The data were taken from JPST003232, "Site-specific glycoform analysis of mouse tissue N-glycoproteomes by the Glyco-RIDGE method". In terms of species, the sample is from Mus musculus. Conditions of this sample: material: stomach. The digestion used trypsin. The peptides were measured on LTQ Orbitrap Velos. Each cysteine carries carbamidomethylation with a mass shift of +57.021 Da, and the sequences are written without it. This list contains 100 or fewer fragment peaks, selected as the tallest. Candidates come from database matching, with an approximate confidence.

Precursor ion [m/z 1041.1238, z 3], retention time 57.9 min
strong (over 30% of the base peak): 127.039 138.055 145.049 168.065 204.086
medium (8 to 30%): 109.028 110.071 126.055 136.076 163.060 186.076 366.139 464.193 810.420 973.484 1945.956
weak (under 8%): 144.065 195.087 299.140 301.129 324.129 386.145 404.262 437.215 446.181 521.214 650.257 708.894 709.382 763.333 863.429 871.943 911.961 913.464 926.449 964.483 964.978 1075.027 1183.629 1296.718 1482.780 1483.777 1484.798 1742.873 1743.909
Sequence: YYHGELSYLN[Glycan:HexNAc2Hex6]VTRK - 90%
Formula: C132H205N23O63
Precursor mass error: -1.6 ppm
Intensity explained: 65%
Neutral mass: 3120.350 Da
Order not shown by the fragments: Y1-H3, S7-V11, T12-K14
Assigned peaks: 110.071 [imm. H]; 136.076 [imm. Y]; 138.055 [oxonium HexNAc fragment]; 144.065 [oxonium HexNAc fragment]; 168.065 [oxonium HexNAc-2H2O]; 186.076 [oxonium HexNAc-H2O]; 195.087 [internal HG]; 204.086 [oxonium HexNAc]; 299.140 [a_2]; 301.129 [internal YH]; 324.129 [internal HGE]; 366.139 [oxonium HexHexNAc]; 404.262 [y_3]; 437.215 [internal HGEL]; 446.181 [b_3-H2O]; 464.193 [b_3]; 521.214 [b_4]; 650.257 [b_5]; 763.333 [b_6]; 871.943 [Y0²⁺]; 973.484 [Y1²⁺]; 1075.027 [Y2²⁺]; 1742.873 [Y0]; 1945.956 [Y1]